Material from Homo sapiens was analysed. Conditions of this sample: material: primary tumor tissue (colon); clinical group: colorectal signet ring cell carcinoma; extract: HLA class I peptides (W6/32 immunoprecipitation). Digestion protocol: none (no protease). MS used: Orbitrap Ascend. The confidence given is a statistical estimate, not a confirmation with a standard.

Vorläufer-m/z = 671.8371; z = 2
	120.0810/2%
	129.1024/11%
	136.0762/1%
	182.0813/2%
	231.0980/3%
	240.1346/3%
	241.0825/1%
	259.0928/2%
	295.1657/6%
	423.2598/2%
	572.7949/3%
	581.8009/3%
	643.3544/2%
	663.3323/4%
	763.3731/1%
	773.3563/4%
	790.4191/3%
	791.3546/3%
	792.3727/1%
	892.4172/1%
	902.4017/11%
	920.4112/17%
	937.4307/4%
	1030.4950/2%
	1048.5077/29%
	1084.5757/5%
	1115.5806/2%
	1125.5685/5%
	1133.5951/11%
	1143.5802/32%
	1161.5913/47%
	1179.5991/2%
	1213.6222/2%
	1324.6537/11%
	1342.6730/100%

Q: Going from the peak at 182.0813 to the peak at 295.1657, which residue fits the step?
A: Gap of 113.0844 observed, consistent with residue mass 113.0841 for leucine or isoleucine (L/I).

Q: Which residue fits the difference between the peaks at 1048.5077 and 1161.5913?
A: A residue mass of 113.0841, that of leucine or isoleucine (L/I), matches the observed gap of 113.0836.

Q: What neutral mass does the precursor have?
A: It is 1341.660 Da, since (m/z − 1.00728) × 2 gives that value.

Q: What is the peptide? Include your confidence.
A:
#1 EEFSRAAEKLY (very high, 99%)

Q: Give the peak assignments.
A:
120.08: Imm-F
136.08: Imm-Y
182.08: y1
231.10: a2
241.08: b2-H2O
259.09: b2
295.17: y2
423.26: y3
773.36: b7-H2O
892.42: a8
902.40: b8-H2O
920.41: b8
1030.50: b9-H2O
1048.51: b9
1084.58: y9
1133.60: a10
1143.58: b10-H2O
1161.59: b10
1213.62: y10
1342.67: parent

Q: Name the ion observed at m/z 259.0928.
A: m/z 259.0928 represents b2, namely the first 2 residues (EE), charge 1+.